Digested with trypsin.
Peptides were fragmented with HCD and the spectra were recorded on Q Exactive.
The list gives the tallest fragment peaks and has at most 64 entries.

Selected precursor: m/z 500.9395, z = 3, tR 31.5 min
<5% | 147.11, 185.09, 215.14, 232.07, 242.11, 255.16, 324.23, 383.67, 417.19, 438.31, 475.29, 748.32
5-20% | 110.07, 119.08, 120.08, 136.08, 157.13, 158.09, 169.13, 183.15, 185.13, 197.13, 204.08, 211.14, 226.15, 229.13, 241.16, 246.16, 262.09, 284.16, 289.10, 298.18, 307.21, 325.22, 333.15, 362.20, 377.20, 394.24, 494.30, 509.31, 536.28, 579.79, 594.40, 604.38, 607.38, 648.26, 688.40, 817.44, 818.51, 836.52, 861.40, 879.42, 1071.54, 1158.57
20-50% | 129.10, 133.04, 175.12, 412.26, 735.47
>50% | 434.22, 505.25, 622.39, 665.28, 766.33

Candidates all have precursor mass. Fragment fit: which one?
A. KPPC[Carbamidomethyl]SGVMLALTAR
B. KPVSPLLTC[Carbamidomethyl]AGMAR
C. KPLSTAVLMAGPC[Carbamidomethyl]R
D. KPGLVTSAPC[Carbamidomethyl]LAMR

The answer is B, KPVSPLLTC[Carbamidomethyl]AGMAR. The b and y ion matches total 3 for A, 18 for B, 2 for C and 3 for D.

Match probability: 0.99
Annotation:
505.25: y5
622.39: b6
665.28: y6
434.22: y4
766.33: y7
735.47: b7
175.12: y1
412.26: b4
133.04: imm C(cam)
879.42: y8
818.51: b8-H2O
509.31: b5
333.15: y6++
169.13: int PV-CO
536.28: y10-H2O++
284.16: int PVS
836.52: b8
229.13: y2-NH3
861.40: y8-H2O
494.30: int PVSPL
197.13: int PV
246.16: y2
325.22: b3
211.14: int PL
604.38: b6-H2O
579.79: y11-H2O++
204.08: int C[Carbamidomethyl]A-CO
394.24: b4-H2O
377.20: y3
262.09: int TC[Carbamidomethyl]
1071.54: y10-H2O
307.21: b3-H2O
648.26: y6-NH3
183.15: int PL-CO
594.40: a6
1158.57: y11-H2O
607.38: int PVSPLL
298.18: int SPL
289.10: int C[Carbamidomethyl]AG
226.15: b2
158.09: y1-NH3
417.19: y4-NH3
383.67: y7++
324.23: int PLL
255.16: b5++
215.14: int LT
232.07: int C[Carbamidomethyl]A
748.32: y7-H2O
185.09: int SP